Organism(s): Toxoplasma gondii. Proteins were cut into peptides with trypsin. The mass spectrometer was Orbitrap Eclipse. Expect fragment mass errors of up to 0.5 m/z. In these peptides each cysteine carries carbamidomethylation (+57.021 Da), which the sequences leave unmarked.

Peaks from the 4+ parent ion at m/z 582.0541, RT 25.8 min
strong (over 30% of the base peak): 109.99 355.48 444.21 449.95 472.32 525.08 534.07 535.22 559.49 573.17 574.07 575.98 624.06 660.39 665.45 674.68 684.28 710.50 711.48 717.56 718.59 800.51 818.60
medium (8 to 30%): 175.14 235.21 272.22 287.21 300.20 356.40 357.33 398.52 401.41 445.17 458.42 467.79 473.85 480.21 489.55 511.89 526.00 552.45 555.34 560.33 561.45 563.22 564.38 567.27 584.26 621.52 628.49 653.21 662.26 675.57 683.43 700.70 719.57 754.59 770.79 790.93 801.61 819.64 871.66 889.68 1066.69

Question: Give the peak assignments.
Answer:
- 175.14: y1
- 272.22: y2
- 472.32: y4
- 559.49: y5
- 660.39: y6
- 717.56: y7
- 818.60: y8
- 889.68: y9
- 235.21: b2
- 710.50: b6
- 1066.69: b10
- 534.07: b10++
- 683.43: b13++
- 754.59: b15++
- 564.38: b5-H2O
- 624.06: b12-H2O++
- 665.45: y20+++ or y14++
- 560.33: y5 isotope
- 718.59: y7 isotope
- 819.64: y8 isotope

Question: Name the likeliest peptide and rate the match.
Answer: HPPLHQPSTAPTTAATGTSTVPR
How sure: 99%
Runners-up: none close

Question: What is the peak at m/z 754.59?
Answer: That peak, m/z 754.59, is b15++: the first 15 residues (HPPLHQPSTAPTTAA), charge 2+.

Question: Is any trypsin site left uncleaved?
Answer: No missed sites.

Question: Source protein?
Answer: Transmembrane protein (TGME49_294980, A0A125YGY3), residues 121 to 143.

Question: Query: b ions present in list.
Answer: b2, b6, b10, b13 and b15.